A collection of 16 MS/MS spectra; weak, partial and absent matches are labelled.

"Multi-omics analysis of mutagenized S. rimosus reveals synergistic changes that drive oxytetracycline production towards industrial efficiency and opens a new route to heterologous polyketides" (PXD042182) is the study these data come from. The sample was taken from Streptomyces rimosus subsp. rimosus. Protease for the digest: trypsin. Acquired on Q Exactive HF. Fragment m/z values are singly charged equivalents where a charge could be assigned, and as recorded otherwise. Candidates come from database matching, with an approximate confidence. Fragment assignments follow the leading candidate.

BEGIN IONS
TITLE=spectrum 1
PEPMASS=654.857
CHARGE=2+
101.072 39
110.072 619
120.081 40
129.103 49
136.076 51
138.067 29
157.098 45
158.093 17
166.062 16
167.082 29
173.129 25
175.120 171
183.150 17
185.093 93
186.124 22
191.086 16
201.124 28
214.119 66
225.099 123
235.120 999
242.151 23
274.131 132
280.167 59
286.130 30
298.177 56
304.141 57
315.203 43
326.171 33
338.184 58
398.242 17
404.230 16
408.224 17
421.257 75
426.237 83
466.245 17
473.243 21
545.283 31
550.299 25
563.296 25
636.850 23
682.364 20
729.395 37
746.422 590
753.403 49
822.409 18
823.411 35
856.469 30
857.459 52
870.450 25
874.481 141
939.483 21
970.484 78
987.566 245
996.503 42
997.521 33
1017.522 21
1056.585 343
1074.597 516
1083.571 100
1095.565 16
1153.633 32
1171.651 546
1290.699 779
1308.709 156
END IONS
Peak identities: 175.120 = y1, 421.257 = y3, 550.299 = y4, 746.422 = y6, 874.481 = y7, 987.566 = y8, 1074.597 = y9, 1171.651 = y10, 235.120 = b2, 563.296 = b5, 158.093 = y1-NH3, 404.230 = y3-NH3, 729.395 = y6-NH3, 856.469 = y7-H2O, 857.459 = y7-NH3, 1056.585 = y9-H2O, 1153.633 = y10-H2O, 304.141 = b3-H2O, 545.283 = b5-H2O, 870.450 = b8-H2O, 1017.522 = b9-H2O, 1308.709 = parent, 157.098 = int. PS-CO, 167.082 = int. PS-H2O, 173.129 = int. SL-CO, 185.093 = int. PS, 201.124 = int. SL, 242.151 = int. LQ, 280.167 = int. PSL-H2O, 298.177 = int. PSL, 326.171 = int. PVE, 426.237 = int. PSLQ, 473.243 = int. PVEF, 101.072 = immonium Q, 110.072 = immonium H, 120.081 = immonium F
Candidate: HPSLQPVEFVR
Estimated confidence: very strong
Modifications: none; Intensity explained: 74%; Bond coverage: 8 of 10; Source protein: Linear gramicidin synthase subunit B (lgrB1, A0ABY3YSQ8); Protein positions: 301-311; Residues whose order the peaks leave open: P6-V7, F9-V10

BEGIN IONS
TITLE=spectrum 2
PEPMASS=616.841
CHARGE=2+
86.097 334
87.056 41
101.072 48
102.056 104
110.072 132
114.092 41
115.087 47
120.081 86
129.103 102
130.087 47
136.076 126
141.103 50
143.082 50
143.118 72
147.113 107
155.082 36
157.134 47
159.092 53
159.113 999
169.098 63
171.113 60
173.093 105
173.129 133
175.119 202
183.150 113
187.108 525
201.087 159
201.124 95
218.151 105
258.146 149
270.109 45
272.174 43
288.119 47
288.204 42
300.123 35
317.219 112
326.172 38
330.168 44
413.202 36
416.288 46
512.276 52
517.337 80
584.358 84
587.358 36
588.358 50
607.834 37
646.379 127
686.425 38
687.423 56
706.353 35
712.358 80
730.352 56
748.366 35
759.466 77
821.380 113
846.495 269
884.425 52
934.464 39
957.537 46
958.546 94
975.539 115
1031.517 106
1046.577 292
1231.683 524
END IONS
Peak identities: 147.113 = y1, 218.151 = y2, 317.219 = y3, 416.288 = y4, 517.337 = y5, 646.379 = y6, 759.466 = y7, 846.495 = y8, 975.539 = y9, 1046.577 = y10, 187.108 = b2, 258.146 = b3, 129.103 = y1-H2O, 130.087 = y1-NH3, 201.124 = y2-NH3, 957.537 = y9-H2O, 169.098 = b2-H2O, 159.113 = a2, 607.834 = parent-H2O++, 143.118 = int. VA-CO, 171.113 = int. VA, 173.093 = int. AE-CO, 201.087 = int. AE, 270.109 = int. AES-H2O, 288.119 = int. AES, 330.168 = int. ESL, 86.097 = immonium L/I, 102.056 = immonium E
Candidate: SVAESLETVVAK
Estimated confidence: very strong
Modifications: none; Intensity explained: 61%; Bond coverage: 10 of 11; Source protein: Protein GrpE (grpE, A0ABY3Z3N7); Protein positions: 121-132; Residues whose order the peaks leave open: S1-V2

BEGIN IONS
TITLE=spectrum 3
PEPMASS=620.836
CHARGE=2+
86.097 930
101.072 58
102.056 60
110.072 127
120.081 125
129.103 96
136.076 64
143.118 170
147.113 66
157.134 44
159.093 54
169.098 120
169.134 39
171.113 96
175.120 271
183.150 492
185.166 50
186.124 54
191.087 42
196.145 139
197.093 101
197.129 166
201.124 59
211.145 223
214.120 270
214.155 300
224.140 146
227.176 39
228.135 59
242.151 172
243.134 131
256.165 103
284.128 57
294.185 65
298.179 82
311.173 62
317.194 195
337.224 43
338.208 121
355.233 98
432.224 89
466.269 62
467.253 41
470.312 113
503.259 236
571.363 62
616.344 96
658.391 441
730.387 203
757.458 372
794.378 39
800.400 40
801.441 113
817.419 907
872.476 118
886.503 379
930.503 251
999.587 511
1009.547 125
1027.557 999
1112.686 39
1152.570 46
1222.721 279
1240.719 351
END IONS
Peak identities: 175.120 = y1, 317.194 = y3, 432.224 = y4, 503.259 = y5, 616.344 = y6, 730.387 = y7, 817.419 = y8, 930.503 = y9, 1027.557 = y10, 214.120 = b2, 311.173 = b3, 800.400 = y8-NH3, 1009.547 = y10-H2O, 197.093 = b2-NH3, 186.124 = a2, 183.150 = int. PL-CO, 201.124 = int. LS, 211.145 = int. PL, 228.135 = int. NL, 298.179 = int. PLS, 86.097 = immonium L/I
Candidate: VNPLSNLADAAR
Estimated confidence: very strong
Modifications: none; Intensity explained: 50%; Bond coverage: 9 of 11; Source protein: Transport permease protein (drrB6, A0ABY3Z862); Protein positions: 230-241; Residues whose order the peaks leave open: V1-N2

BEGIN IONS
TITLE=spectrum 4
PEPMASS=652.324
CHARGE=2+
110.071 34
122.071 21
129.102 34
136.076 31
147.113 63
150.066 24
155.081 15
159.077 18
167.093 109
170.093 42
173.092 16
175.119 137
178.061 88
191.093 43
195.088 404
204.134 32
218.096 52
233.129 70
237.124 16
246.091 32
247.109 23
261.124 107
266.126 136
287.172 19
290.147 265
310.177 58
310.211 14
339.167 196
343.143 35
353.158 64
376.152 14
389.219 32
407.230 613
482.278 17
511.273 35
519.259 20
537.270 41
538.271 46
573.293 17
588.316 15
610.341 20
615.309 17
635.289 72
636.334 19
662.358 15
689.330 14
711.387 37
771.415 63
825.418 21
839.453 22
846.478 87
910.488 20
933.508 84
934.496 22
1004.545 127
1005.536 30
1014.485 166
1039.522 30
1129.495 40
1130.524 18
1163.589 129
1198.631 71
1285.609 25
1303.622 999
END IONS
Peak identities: 175.119 = y1, 511.273 = y4, 610.341 = y5, 711.387 = y6, 839.453 = y7, 910.488 = y8, 1039.522 = y9, 247.109 = b2-H2O, 376.152 = b3-H2O, 237.124 = a2, 110.071 = immonium H, 136.076 = immonium Y
Candidate: YTEAQTVAHQR
Estimated confidence: strong
Modifications: none; Intensity explained: 8%; Bond coverage: 7 of 10; Source protein: Succinate-semialdehyde dehydrogenase (NADP(+)) 2 (gabD2, A0ABY3YZY5); Protein positions: 509-519; Residues whose order the peaks leave open: Y1-T2, A8-Q10

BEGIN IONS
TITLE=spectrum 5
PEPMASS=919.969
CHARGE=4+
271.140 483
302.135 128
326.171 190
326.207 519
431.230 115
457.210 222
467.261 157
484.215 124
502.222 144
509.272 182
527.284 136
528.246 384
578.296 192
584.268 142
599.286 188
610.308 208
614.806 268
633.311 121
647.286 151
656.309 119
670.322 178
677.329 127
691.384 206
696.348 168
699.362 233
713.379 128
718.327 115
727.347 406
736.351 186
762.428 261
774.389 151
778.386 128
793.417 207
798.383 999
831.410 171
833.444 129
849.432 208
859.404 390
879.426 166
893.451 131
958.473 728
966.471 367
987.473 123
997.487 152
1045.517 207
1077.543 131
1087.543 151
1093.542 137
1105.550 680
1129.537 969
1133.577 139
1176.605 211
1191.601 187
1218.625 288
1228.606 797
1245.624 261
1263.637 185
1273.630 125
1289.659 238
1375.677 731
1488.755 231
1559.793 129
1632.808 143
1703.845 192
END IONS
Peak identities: 326.207 = y3, 713.379 = y8, 271.140 = b3, 467.261 = b5, 727.347 = b7, 798.383 = b8, 966.471 = b10, 1129.537 = b11, 1228.606 = b12, 1375.677 = b13, 1488.755 = b14, 1559.793 = b15, 578.296 = b6-H2O, 302.135 = int. TAE, 326.171 = int. PVE, 431.230 = int. PAYV, 457.210 = int. PVEM, 528.246 = int. PVEMA, 691.384 = int. PAYVFL
Candidate: AAQPVEMAPAYVFLASQQASYITAEIVNATGGTPLP
Estimated confidence: strong
Modifications: none; Intensity explained: 45%; Bond coverage: 12 of 35; Source protein: Oxidoreductase YghA (yghA, A0ABY3ZC41); Protein positions: 259-294; Residues whose order the peaks leave open: A1-Q3, P4-V5, E6-M7, P9-A10, S16-N28, A29-T33, P34-P36

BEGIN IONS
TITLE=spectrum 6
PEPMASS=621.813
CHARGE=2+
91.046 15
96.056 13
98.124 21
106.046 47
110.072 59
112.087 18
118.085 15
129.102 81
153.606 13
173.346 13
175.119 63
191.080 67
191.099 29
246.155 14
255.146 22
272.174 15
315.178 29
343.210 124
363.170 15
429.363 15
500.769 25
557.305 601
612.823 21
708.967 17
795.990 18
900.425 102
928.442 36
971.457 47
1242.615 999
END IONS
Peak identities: 175.119 = y1, 272.174 = y2, 343.210 = y3, 928.442 = y10, 315.178 = b3, 900.425 = b10, 971.457 = b11, 255.146 = y2-NH3, 1242.615 = parent, 112.087 = immonium R-NH3
Candidate: SARPGTGSADAPR
Estimated confidence: strong
Modifications: none; Intensity explained: 57%; Bond coverage: 4 of 12; Source protein: Flavin prenyltransferase UbiX (ubiX, A0ABY3Z3S7); Protein positions: 20-32; Residues whose order the peaks leave open: S1-R3, P4-D10

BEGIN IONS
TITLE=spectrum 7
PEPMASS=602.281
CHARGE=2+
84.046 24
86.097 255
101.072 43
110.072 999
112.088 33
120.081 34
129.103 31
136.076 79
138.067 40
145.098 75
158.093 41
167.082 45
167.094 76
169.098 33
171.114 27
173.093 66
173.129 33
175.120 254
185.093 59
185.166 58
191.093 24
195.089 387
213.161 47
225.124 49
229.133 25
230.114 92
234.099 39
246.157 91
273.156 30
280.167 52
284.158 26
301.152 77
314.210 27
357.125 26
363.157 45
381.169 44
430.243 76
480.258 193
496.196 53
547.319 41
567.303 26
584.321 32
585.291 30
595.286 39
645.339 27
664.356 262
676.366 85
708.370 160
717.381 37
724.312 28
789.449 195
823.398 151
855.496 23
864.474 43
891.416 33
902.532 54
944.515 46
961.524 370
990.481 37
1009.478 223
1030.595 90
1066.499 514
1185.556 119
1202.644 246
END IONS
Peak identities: 175.120 = y1, 246.157 = y2, 480.258 = y4, 595.286 = y5, 708.370 = y6, 823.398 = y7, 1009.478 = y8, 1066.499 = y9, 195.089 = b2, 381.169 = b3, 496.196 = b4, 724.312 = b6, 158.093 = y1-NH3, 229.133 = y2-NH3, 363.157 = b3-H2O, 167.094 = a2, 86.097 = immonium L/I, 110.072 = immonium H, 112.088 = immonium R-NH3, 136.076 = immonium Y
Candidate: HGWDLDAYAR
Estimated confidence: very strong
Modifications: none; Intensity explained: 56%; Bond coverage: 8 of 9; Source protein: Transketolase 2 (tktB, A0ABY3YVY9); Protein positions: 197-206; Residues whose order the peaks leave open: A7-Y8

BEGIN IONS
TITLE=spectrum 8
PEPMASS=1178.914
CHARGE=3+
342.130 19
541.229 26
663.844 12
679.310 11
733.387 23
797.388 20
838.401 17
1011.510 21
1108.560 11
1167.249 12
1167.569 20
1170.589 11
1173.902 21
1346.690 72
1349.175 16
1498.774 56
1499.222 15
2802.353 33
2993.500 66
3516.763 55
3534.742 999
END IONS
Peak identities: 733.387 = y8, 1170.589 = y13, 663.844 = y14++, 1349.175 = y28++, 342.130 = b3, 541.229 = b5, 838.401 = b8, 2802.353 = b28, 1499.222 = b31-H2O++, 3534.742 = parent
Candidate: PDEAQPLSPGLRPGASQSAHPDRPGPADAAASGTQK
Estimated confidence: weak

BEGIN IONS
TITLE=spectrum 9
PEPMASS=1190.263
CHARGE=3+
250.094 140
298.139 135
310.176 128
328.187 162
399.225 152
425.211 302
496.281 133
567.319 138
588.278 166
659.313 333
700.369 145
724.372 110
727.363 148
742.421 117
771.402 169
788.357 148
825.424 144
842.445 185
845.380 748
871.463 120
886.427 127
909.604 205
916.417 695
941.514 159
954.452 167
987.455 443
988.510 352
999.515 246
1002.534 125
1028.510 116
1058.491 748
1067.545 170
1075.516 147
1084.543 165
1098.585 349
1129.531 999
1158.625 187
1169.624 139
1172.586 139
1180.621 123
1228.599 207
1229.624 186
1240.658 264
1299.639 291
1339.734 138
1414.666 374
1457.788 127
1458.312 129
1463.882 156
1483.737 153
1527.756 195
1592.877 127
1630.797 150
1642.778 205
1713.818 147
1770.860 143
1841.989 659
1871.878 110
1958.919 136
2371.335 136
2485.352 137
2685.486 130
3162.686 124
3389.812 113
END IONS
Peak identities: 425.211 = y3, 588.278 = y4, 659.313 = y5, 788.357 = y6, 845.380 = y7, 916.417 = y8, 987.455 = y9, 1058.491 = y10, 1129.531 = y11, 1228.599 = y12, 1299.639 = y13, 1414.666 = y14, 1527.756 = y15, 1642.778 = y16, 1713.818 = y17, 1871.878 = y19, 1958.919 = y20, 328.187 = b3, 399.225 = b4, 496.281 = b5, 742.421 = b7, 871.463 = b8, 999.515 = b10, 1098.585 = b11, 1169.624 = b12, 1240.658 = b13, 1339.734 = b14, 310.176 = b3-H2O, 1592.877 = b17-H2O
Candidate: LVDAPFVEGAVAAVVTASTGADLDAVAAAAGEAYSYR
Estimated confidence: very strong
Modifications: none; Intensity explained: 59%; Bond coverage: 27 of 36; Source protein: phosphoenolpyruvate--glycerone phosphotransferase (dhaM, A0ABY3ZC83); Protein positions: 106-142; Residues whose order the peaks leave open: L1-D3, F6-V7, G9-A10, V15-A17, T19-G20, S35-R37

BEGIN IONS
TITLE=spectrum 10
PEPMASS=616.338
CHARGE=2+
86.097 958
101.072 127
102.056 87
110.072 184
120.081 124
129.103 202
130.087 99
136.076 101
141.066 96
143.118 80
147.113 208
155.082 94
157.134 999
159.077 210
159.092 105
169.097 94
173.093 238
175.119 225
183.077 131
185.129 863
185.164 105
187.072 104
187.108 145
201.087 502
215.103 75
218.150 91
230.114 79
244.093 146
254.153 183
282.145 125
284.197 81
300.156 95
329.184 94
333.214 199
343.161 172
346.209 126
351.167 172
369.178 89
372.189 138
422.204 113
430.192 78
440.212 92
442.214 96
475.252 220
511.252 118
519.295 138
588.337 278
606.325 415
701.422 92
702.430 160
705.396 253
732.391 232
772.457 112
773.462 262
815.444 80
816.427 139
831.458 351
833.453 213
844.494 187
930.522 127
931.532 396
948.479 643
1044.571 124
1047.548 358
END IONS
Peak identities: 147.113 = y1, 333.214 = y3, 519.295 = y4, 606.325 = y5, 705.396 = y6, 833.453 = y7, 948.479 = y8, 1047.548 = y9, 185.129 = b2, 284.197 = b3, 129.103 = y1-H2O, 130.087 = y1-NH3, 815.444 = y7-H2O, 816.427 = y7-NH3, 157.134 = a2, 169.097 = int. VS-H2O, 187.108 = int. VS, 215.103 = int. VD, 244.093 = int. DQ, 343.161 = int. VDQ, 430.192 = int. DQVS, 86.097 = immonium L/I, 101.072 = immonium Q, 159.092 = immonium W
Candidate: ALVDQVSWSVK
Estimated confidence: very strong
Modifications: none; Intensity explained: 51%; Bond coverage: 8 of 10; Source protein: ABC transporter ATP-binding protein YlmA (ylmA2, A0ABY3Z927); Protein positions: 24-34; Residues whose order the peaks leave open: A1-L2, S9-V10

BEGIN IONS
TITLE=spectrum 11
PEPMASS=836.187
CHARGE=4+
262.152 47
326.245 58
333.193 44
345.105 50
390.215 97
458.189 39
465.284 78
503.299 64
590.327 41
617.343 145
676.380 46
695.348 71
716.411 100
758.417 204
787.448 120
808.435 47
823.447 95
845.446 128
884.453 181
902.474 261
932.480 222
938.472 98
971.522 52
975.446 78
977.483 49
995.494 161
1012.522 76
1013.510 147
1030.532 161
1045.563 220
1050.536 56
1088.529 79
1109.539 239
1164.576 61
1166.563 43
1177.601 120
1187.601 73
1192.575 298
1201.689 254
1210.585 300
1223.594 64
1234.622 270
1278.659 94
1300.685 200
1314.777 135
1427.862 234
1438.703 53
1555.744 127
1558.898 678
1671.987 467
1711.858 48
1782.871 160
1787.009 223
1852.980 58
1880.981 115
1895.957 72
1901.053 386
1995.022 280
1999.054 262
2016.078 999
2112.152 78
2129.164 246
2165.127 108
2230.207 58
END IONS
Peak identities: 333.193 = y2, 390.215 = y3, 503.299 = y4, 617.343 = y5, 716.411 = y6, 787.448 = y7, 902.474 = y8, 1030.532 = y9, 1177.601 = y10, 1234.622 = y11, 326.245 = b3, 1050.536 = b10, 1187.601 = b11, 1300.685 = b12, 884.453 = b18++, 1880.981 = b19, 1995.022 = b20, 2165.127 = b22, 1012.522 = y9-H2O, 1013.510 = y9-NH3, 932.480 = b19-NH3++, 1045.563 = b21-H2O++, 1852.980 = a19
Candidate: VLLAGDAC(+57.02)HIHLPAGGQGLNLGFQDAVNLGWK
Estimated confidence: very strong
Modifications: carbamidomethylation on C8; Intensity explained: 31%; Bond coverage: 17 of 31; Source protein: Pentachlorophenol 4-monooxygenase (pcpB4, A0ABY3YST9); Protein positions: 283-314; Residues whose order the peaks leave open: V1-L3, A4-I10, P13-G18, W31-K32

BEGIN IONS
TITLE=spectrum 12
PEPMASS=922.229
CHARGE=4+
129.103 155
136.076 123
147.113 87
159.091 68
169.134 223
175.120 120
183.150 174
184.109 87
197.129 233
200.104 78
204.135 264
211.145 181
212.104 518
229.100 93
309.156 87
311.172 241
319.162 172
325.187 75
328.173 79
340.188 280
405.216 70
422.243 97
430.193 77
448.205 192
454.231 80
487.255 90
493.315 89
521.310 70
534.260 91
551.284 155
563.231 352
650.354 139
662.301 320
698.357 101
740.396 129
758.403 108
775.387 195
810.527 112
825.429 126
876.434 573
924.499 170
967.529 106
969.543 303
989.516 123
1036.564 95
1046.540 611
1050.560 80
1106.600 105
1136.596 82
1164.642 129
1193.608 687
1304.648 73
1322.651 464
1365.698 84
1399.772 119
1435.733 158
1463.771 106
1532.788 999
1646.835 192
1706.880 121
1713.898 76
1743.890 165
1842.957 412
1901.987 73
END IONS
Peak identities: 175.120 = y1, 969.543 = y8, 1106.600 = y9, 1463.771 = y12, 1706.880 = y15, 989.516 = y18++, 229.100 = b2, 328.173 = b3, 825.429 = b9, 924.499 = b10, 1399.772 = y12-CH4SO, 1713.898 = y16-CH4SO
Candidate: MPVAQAVGAVLESGAPMVSIAGGEPLM(+15.99)HPQIDEIVR
Estimated confidence: strong
Modifications: oxidation on M27; Intensity explained: 13%; Bond coverage: 10 of 35; Source protein: Cyclic pyranopterin monophosphate synthase 1 (moaA1, A0ABY3YUF3); Protein positions: 59-94; Residues whose order the peaks leave open: M1-P2, A4-A9, L11-V18, S19-A21, G22-E24, P25-M27, P29-V35

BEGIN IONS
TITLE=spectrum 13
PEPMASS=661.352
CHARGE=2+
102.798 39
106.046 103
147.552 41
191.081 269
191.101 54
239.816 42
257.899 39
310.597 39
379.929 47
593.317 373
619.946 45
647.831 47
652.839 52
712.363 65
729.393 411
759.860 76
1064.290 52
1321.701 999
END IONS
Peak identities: 593.317 = y5, 729.393 = b6, 712.363 = b6-NH3, 652.839 = parent-NH3++, 1321.701 = parent
Candidate: RKLESDPSHPR
Estimated confidence: weak

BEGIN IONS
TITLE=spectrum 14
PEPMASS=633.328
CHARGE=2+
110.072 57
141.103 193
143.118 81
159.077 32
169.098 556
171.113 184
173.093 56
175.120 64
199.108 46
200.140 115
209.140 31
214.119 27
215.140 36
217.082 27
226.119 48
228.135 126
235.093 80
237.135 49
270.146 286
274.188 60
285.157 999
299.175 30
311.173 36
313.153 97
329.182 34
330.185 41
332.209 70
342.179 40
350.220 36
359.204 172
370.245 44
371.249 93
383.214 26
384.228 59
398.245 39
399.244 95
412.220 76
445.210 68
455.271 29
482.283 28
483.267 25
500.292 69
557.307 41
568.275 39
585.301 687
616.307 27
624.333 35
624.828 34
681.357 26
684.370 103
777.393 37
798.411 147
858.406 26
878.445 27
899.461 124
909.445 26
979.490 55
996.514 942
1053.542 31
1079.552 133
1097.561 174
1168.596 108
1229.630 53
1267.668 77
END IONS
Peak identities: 175.120 = y1, 359.204 = y3, 585.301 = y5, 684.370 = y6, 798.411 = y7, 899.461 = y8, 996.514 = y9, 1097.561 = y10, 1168.596 = y11, 169.098 = b2, 270.146 = b3, 681.357 = b7, 342.179 = y3-NH3, 568.275 = y5-NH3, 979.490 = y9-NH3, 1079.552 = y10-H2O, 141.103 = a2, 171.113 = int. TP-CO, 173.093 = int. AT, 199.108 = int. TP, 214.119 = int. NV, 311.173 = int. NVP, 313.153 = int. PTN, 412.220 = int. PTNV
Candidate: PATPTNVPEPSR
Estimated confidence: very strong
Modifications: none; Intensity explained: 60%; Bond coverage: 9 of 11; Source protein: Elongation factor 4 (lepA, A0ABY3Z7Y4); Protein positions: 2-13; Residues whose order the peaks leave open: P8-E9, P10-S11

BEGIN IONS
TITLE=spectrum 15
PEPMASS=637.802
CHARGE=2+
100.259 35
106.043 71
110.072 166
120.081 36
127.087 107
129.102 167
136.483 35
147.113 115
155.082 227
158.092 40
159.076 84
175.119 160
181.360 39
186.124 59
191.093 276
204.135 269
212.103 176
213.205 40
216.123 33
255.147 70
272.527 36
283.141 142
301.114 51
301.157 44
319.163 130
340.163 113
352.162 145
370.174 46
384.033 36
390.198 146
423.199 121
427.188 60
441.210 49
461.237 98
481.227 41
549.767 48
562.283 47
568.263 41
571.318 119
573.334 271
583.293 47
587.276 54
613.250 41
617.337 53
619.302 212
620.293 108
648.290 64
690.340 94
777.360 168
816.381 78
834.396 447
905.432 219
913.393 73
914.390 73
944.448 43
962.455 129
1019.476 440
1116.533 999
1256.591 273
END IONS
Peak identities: 147.113 = y1, 204.135 = y2, 319.163 = y3, 390.198 = y4, 461.237 = y5, 562.283 = y6, 619.302 = y7, 690.340 = y8, 834.396 = y10, 905.432 = y11, 962.455 = y12, 1019.476 = y13, 1116.533 = y14, 587.276 = y15++, 159.076 = b2, 370.174 = b5, 441.210 = b6, 129.102 = y1-H2O, 186.124 = y2-H2O, 816.381 = y10-H2O, 944.448 = y12-H2O, 549.767 = y14-H2O++, 352.162 = b5-H2O, 423.199 = b6-H2O, 127.087 = int. GP-CO, 155.082 = int. GP, 212.103 = int. GPG, 283.141 = int. PGGA, 340.163 = int. PGGAG
Candidate: TGPGGAGSAGTAADGK
Estimated confidence: very strong
Modifications: none; Intensity explained: 66%; Bond coverage: 14 of 15; Source protein: MerR family regulatory protein (SRIMR7_35865, A0ABY3ZBK2); Protein positions: 4-19; Residues whose order the peaks leave open: G7-S8

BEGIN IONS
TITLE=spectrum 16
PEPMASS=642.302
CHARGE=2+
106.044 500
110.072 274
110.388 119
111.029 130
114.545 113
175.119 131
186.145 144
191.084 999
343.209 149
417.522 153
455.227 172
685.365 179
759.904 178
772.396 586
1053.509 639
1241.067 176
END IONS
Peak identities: 175.119 = y1, 343.209 = y3, 685.365 = y6, 772.396 = y7, 455.227 = y8++, 1053.509 = y10, 110.072 = immonium H
Candidate: TEGSHSDVQPAR
Estimated confidence: very strong
Modifications: none; Intensity explained: 46%; Bond coverage: 6 of 11; Source protein: histidine kinase (desK7, A0ABY3Z2I2); Protein positions: 2-13; Residues whose order the peaks leave open: T1-E2, G3-S4, D7-Q9, P10-A11